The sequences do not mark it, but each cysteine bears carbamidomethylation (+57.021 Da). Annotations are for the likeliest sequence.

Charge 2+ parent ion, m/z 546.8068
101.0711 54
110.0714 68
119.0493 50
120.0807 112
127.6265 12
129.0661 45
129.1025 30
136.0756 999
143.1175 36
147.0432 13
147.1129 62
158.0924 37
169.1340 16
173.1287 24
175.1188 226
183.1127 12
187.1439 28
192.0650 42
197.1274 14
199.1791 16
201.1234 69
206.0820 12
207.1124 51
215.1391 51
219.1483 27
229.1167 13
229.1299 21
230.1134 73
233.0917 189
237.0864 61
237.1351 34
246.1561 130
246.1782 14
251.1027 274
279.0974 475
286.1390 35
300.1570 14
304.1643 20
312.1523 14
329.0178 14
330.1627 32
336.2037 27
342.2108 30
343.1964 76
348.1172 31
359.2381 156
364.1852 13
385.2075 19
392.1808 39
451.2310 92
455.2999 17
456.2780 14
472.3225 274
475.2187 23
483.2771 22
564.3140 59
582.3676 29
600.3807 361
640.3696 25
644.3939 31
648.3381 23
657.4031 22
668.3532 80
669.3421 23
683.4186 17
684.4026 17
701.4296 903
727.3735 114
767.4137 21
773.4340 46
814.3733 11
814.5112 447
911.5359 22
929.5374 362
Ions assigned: {"immonium Q": 101.0711, "immonium Y": 136.0756, "y1-NH3": 158.0924, "y1": 175.1188, "internal-IT-CO": 187.1439, "internal-IT-H2O": 197.1274, "internal-DI-CO": 201.1234, "internal-IT": 215.1391, "internal-DI": 229.1167, "y2-NH3": 229.1299, "internal-TQ": 230.1134, "y2": 246.1561, "a2": 251.1027, "b2": 279.0974, "internal-DIT-H2O": 312.1523, "internal-DIT": 330.1627, "y3-NH3": 342.2108, "internal-ITQ": 343.1964, "y3": 359.2381, "a3": 364.1852, "b3": 392.1808, "y4-NH3": 455.2999, "internal-ITQL": 456.2780, "y4": 472.3225, "b4-H2O": 475.2187, "y5": 600.3807, "y6-H2O": 683.4186, "y6-NH3": 684.4026, "y6": 701.4296, "y7": 814.5112, "y8-H2O": 911.5359, "y8": 929.5374}
Peptide matches:
1. YDITQLLAR | 0.99
Theoretical neutral mass: 1091.5975 Da; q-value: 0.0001; Protein: Novel slow skeletal troponin T family protein (tnnt2e, Q5RIF5); Residues: 257-265; Residues the ladder does not order: none

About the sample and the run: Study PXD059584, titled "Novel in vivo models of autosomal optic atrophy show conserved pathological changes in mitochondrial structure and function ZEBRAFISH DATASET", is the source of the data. The analysed material came from Danio rerio. The sample: material: larval heads. Proteins were subjected to digestion with trypsin. What were the spectra measured on? Q Exactive. Fragment peaks have been charge-reduced to 1+ wherever their charge could be determined.